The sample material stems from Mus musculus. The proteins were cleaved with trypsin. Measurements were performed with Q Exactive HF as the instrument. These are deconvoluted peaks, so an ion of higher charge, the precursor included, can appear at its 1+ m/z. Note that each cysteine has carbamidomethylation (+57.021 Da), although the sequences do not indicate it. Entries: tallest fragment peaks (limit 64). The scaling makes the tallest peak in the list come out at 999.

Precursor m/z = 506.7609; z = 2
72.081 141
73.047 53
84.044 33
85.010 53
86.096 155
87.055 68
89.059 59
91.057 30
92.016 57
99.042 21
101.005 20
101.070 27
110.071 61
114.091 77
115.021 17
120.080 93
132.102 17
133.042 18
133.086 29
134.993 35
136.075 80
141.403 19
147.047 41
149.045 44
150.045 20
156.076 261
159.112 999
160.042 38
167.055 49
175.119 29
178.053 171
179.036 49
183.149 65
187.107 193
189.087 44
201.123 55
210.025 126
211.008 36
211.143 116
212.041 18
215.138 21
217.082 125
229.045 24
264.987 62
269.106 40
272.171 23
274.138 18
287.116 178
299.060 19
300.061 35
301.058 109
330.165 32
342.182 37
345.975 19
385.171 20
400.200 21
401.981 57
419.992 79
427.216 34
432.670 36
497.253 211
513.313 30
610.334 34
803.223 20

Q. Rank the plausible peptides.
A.
1. SVSELPIMH (99%)

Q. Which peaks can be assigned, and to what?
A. 72.08: V immonium, 84.04: E-H2O immonium, 86.10: L/I immonium, 110.07: H immonium, 156.08: y1+, 159.11: a2+, 183.15: internal-LP-CO, 187.11: b2+, 189.09: internal-SE-CO, 211.14: internal-LP, 217.08: internal-SE, 269.11: y2-H2O+, 274.14: b3+, 287.12: y2+, 330.17: internal-SEL, 342.18: internal-PIM, 385.17: b4-H2O+, 400.20: y3+, 427.22: internal-SELP, 497.25: y4+, 610.33: y5+